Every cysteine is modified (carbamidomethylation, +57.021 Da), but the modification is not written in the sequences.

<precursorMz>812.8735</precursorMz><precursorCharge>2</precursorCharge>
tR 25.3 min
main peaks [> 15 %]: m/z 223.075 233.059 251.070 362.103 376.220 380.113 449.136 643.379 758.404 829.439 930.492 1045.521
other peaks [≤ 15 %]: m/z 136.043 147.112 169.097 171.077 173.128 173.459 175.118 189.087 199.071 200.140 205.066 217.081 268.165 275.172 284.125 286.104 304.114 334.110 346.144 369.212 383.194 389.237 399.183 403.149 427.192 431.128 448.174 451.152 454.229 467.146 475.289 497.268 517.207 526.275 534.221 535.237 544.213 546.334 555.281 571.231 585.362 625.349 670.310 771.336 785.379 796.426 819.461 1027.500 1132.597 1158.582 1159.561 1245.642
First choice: M(diox)SESLDTADPAVTGAK [85%] or another sequence or form [15%]
PTMs: dioxidation on M1 | Elemental formula: C65H109N17O29S | Cleavages seen: 12 of 15 | Source protein: Ras-related protein Rab-3A (Rab3a, P63011) | Residues: 187-202 | Species: Mus musculus | Measured neutral mass: 1623.732 Da | Order not shown by the fragments: M1-S2, P10-A11, G14-A15
Assignments: 136.043 = a1; 147.112 = y1; 169.097 = int. PA; 189.087 = int. SE-CO; 199.071 = int. SE-H2O; 200.140 = y2-H2O; 217.081 = int. SE; 223.075 = a2; 233.059 = b2-H2O; 251.070 = b2; 268.165 = int. PAV; 275.172 = y3; 284.125 = int. ADP; 286.104 = int. SES-H2O; 304.114 = int. SES; 362.103 = b3-H2O; 369.212 = int. PAVT; 376.220 = y4; 380.113 = b3; 383.194 = int. DPAV; 403.149 = int. DTAD; 449.136 = b4-H2O; 467.146 = b4; 475.289 = y5; 643.379 = y7; 758.404 = y8; 829.439 = y9; 930.492 = y10; 1027.500 = y11-H2O; 1045.521 = y11; 1245.642 = y13

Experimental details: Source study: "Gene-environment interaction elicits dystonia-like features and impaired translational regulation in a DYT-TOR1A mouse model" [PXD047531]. Species of origin: Mus musculus. Experimental condition: material: cerebral cortex; treatment: naive (no nerve injury); fraction: 5. The enzyme used for digestion was trypsin. Mass spectrometer: Orbitrap Fusion. Fragmentation method: HCD.